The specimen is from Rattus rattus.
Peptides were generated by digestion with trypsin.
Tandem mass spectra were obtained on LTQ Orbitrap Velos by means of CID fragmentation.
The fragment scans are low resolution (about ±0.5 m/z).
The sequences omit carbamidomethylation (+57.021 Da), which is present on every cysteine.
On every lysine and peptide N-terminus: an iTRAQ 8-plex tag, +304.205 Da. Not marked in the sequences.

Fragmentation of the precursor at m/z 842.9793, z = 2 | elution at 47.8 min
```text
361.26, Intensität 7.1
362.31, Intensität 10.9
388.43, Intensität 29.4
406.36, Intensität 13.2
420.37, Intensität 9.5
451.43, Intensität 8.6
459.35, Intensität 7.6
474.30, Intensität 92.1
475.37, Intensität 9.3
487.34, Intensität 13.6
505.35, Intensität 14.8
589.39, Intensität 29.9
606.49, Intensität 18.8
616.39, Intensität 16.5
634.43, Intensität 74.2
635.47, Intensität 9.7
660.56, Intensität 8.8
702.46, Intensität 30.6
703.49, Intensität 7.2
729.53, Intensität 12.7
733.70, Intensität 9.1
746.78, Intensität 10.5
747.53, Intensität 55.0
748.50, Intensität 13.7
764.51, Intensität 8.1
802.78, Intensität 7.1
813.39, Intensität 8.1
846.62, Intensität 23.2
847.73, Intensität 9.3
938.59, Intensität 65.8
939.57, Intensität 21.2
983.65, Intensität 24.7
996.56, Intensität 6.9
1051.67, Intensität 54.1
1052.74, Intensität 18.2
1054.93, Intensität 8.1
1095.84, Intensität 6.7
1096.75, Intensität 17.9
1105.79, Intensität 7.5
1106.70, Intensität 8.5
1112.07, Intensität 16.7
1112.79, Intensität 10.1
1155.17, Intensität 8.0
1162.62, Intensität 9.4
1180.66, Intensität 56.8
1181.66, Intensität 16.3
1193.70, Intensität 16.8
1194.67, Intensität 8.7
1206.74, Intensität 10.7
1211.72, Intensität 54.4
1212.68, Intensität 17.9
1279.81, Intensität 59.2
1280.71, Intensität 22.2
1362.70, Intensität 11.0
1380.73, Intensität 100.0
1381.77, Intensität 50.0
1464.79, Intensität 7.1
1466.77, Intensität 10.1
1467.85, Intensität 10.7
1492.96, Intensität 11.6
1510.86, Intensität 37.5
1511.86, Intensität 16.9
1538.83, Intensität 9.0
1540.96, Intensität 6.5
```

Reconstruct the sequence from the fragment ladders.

The precursor's neutral mass is 1683.944 Da, given m/z 842.9793 and charge 2+.

y ions: C-terminus first, starting mass water plus a proton (19.018):
y 361.26: +342.24 = tentatively R + W, order unknown
y 474.30: +113.04 = L/I
y 589.39: +115.09 = D
y 702.46: +113.07 = L/I
y 938.59: +236.13 = tentatively H + V, order unknown
y 1051.67: +113.08 = L/I
y 1180.66: +128.99 = E
y 1279.81: +99.15 = V
Last y ion to whole peptide (MH+): 405.14 = T with the terminal +304.21

Starting from a proton (1.007), the b series reads from the N-terminus:
b1 406.36: +405.35 = T with the terminal +304.21
b2 505.35: +98.99 = V
b3 634.43: +129.08 = E
b4 747.53: +113.10 = L/I
b5 846.62: +99.09 = V
b6 983.65: +137.03 = H
b7 1096.75: +113.10 = L/I
b8 1211.72: +114.97 = D
b 1510.86: +299.14 = tentatively L/I + W, order unknown
Step from the last b ion to MH+ less water: 156.08 = R

The complement of y 361.26 lies 186.16 from b 1510.86: tentatively W, or A + D, or E + G, or S + V, order unknown

The steps fix TVELVHLDL<gap 186.16>R, where a mass stands for residues that they leave open. L = Leu or Ile.

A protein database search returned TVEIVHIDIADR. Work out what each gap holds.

AD weighs 186.064, for the gap of 186.16.
The whole peptide comes to 1683.946 Da, against 1683.944 measured.

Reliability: firm, 99%
Interpreted peaks: y3 = 361.26, y4 = 474.30, y5 = 589.39, y6 = 702.46, y7(2+) = 420.37, y8 = 938.59, y9 = 1051.67, y10 = 1180.66, y11 = 1279.81, b1 = 406.36, b2 = 505.35, b3 = 634.43, b4 = 747.53, b5 = 846.62, b6 = 983.65, b7 = 1096.75, b8 = 1211.72, b11 = 1510.86, b2-18 = 487.34, b3-18 = 616.39, b4-18 = 729.53, b8-18 = 1193.70, b11-18 = 1492.96, a3 = 606.49, y4 13C = 475.37, b3 13C = 635.47, y6 13C = 703.49, b4 13C = 748.50, b5 13C = 847.73, y8 13C = 939.57, y9 13C = 1052.74, y10 13C = 1181.66, b8-18 13C = 1194.67, b8 13C = 1212.68, y11 13C = 1280.71, b11 13C = 1511.86